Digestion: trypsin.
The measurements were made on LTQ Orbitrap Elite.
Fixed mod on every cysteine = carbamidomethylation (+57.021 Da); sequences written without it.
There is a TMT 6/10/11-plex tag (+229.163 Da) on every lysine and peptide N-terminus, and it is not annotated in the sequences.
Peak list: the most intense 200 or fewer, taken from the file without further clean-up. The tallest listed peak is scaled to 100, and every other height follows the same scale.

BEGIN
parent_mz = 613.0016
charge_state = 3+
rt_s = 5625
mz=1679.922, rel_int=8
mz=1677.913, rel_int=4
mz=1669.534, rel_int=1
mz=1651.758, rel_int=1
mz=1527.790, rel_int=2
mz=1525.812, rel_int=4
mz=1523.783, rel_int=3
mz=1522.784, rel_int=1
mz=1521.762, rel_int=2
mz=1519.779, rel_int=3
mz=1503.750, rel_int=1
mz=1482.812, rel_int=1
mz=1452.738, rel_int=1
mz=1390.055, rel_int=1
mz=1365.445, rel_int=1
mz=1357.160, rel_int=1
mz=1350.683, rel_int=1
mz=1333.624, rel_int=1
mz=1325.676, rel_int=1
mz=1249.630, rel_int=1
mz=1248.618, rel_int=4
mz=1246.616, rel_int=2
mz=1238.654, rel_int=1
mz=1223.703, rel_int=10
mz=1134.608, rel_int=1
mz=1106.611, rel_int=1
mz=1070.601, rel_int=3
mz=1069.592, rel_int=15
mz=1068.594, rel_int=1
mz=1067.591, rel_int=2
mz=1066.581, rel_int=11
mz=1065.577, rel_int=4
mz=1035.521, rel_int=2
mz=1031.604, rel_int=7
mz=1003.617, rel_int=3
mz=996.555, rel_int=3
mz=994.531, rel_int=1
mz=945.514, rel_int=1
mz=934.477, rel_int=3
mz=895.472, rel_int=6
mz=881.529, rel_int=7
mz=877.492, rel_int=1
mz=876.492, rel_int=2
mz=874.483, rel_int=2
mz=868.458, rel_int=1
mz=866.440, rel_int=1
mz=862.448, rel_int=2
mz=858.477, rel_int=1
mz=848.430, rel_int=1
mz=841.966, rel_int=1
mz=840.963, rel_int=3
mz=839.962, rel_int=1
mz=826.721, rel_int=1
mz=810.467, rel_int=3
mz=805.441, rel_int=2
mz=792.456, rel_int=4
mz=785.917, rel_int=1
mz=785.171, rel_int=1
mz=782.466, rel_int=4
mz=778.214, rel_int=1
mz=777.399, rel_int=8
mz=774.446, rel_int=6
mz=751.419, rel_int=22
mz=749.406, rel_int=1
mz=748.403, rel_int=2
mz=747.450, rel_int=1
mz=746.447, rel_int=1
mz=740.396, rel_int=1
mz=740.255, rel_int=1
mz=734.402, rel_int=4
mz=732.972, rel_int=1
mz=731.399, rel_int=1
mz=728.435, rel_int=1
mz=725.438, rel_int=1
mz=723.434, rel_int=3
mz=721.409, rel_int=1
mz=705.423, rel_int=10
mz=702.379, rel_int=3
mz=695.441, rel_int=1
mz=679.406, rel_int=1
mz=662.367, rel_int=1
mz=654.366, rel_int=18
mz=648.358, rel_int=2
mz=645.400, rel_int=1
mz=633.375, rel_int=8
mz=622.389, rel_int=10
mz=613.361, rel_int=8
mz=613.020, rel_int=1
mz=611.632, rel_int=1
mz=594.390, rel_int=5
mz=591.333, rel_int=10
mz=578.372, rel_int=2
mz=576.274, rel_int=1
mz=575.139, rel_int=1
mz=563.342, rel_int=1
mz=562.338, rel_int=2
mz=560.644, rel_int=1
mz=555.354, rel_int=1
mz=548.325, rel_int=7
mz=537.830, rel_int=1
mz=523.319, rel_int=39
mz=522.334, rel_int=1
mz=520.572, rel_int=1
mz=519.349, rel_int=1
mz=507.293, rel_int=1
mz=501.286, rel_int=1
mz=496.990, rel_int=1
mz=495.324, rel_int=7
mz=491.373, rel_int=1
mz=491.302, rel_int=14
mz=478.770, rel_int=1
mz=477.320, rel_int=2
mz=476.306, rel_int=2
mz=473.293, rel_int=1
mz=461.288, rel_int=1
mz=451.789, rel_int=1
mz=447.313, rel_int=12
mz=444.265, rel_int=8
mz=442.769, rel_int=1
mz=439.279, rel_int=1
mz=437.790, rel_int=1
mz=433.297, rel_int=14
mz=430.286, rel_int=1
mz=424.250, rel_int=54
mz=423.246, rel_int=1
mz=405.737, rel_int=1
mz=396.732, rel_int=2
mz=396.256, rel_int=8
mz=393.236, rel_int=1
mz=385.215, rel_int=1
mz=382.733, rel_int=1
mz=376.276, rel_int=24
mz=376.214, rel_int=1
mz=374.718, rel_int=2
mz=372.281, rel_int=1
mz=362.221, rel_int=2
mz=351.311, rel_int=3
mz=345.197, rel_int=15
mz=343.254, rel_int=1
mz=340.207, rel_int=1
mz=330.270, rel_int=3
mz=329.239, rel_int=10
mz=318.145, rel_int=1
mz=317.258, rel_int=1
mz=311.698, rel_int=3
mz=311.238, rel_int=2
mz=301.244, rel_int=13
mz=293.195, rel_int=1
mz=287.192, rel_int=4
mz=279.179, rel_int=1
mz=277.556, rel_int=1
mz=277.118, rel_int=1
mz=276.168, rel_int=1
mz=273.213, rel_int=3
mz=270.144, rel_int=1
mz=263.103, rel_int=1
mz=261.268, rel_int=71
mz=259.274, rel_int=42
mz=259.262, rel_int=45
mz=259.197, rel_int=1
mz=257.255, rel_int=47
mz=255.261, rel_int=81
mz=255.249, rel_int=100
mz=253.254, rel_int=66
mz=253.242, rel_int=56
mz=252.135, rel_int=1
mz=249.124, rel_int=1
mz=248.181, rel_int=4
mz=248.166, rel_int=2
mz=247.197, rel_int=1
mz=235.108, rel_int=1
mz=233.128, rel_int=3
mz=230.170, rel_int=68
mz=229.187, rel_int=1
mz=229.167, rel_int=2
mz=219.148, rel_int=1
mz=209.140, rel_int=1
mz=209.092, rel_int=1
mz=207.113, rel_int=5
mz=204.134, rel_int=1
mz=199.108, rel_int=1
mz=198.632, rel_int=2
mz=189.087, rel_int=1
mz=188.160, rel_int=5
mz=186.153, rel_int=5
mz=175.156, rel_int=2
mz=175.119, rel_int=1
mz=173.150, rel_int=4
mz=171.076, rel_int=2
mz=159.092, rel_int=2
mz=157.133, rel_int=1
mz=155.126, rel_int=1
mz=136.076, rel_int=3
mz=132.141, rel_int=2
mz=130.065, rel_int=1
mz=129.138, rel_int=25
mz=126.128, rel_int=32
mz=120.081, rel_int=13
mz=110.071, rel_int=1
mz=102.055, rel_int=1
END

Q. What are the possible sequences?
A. GHVVTSFEPYDK (near certain, 99%)

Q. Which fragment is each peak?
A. 102.06 -> E immonium; 110.07 -> H immonium; 120.08 -> F immonium; 126.13 -> reporter ion; 129.14 -> reporter ion; 136.08 -> Y immonium; 230.17 -> intact tag; 259.20 -> a1; 287.19 -> b1; 311.70 -> b4 2+; 362.22 -> b5 2+; 376.21 -> y4 2+; 376.28 -> y1; 396.26 -> a2; 396.73 -> b6-H2O 2+; 405.74 -> b6 2+; 424.25 -> b2; 473.29 -> y2-H2O; 491.30 -> y2; 495.32 -> a3; 523.32 -> b3; 594.39 -> a4; 622.39 -> b4; 654.37 -> y3; 695.44 -> a5; 705.42 -> b5-H2O; 723.43 -> b5; 751.42 -> y4; 792.46 -> b6-H2O; 810.47 -> b6; 862.45 -> y5-H2O

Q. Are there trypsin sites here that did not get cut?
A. Zero missed sites.